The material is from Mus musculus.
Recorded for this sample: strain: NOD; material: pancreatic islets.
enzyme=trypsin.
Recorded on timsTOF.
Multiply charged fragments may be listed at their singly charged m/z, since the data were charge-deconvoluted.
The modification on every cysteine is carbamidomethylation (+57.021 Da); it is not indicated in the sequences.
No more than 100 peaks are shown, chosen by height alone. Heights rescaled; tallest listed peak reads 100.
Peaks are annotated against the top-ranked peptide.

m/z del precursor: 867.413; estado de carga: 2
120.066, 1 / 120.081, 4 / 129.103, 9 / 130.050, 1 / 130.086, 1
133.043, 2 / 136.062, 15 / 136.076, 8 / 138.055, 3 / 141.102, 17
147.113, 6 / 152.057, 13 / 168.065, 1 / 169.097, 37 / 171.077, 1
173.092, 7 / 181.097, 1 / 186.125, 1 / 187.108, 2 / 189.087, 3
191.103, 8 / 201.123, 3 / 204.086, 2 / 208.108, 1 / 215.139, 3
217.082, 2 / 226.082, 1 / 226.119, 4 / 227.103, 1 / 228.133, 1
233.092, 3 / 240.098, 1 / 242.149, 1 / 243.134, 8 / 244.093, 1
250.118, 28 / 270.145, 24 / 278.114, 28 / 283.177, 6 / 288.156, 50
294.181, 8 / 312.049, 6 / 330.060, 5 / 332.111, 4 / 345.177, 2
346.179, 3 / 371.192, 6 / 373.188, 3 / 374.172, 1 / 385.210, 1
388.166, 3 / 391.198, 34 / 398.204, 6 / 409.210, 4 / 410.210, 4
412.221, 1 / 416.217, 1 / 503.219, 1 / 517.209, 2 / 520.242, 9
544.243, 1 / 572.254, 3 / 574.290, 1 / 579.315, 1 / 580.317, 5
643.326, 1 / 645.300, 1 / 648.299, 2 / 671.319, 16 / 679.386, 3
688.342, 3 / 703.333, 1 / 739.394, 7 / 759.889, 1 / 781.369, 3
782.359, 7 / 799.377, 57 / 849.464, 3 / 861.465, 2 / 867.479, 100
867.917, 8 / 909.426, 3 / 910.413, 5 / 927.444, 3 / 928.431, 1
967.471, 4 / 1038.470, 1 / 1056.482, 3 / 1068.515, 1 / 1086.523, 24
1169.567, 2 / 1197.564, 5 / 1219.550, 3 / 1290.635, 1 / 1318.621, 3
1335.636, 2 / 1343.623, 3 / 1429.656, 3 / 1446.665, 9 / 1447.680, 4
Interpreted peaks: y1 (120.066), C(cam) immonium (133.043), Y immonium (136.076), internal PA-CO (141.102), internal PA (169.097), y2-H2O (173.092), internal GK (186.125), y2 (191.103), internal LE-CO (215.139), internal QP (226.119), internal VQ (228.133), internal LE (243.134), a2 (250.118), y3-H2O (270.145), b2 (278.114), internal PGK (283.177), y3 (288.156), internal LEQ (371.192), b3-H2O (373.188), b3-NH3 (374.172), internal CVQ (388.166), b3 (391.198), y4-H2O (398.204), internal PGKE (412.221), y4 (416.217), b4-NH3 (503.219), internal ECVQ (517.209), b4 (520.242), internal PGKEC (572.254), b5 (648.299), internal PGKECV (671.319), b14-NH3++ (799.377), y10-H2O (1068.515), y10 (1086.523), y11-NH3 (1197.564), b10 (1219.550), b11 (1318.621), y12 (1343.623), b12-NH3 (1429.656), b12 (1446.665), b12 iso1 (1447.680)
First choice: NYLEQPGKECVQPAT
Confidence: 99%
Runners-up: none close
Modified residues: only the fixed ones; Elemental formula: C74H116N20O26S; Calculated mass: 1732.8090 Da; Share of listed intensity explained: 60%; Cleavages seen: 9 of 14; Source protein: Sarcoplasmic/endoplasmic reticulum calcium ATPase 2 (Atp2a2, O55143); Location: 989-1003; Measured neutral mass: 1732.811 Da; Specificity: one end was not made by the enzyme; Residues whose order the peaks leave open: N1-Y2, P6-C10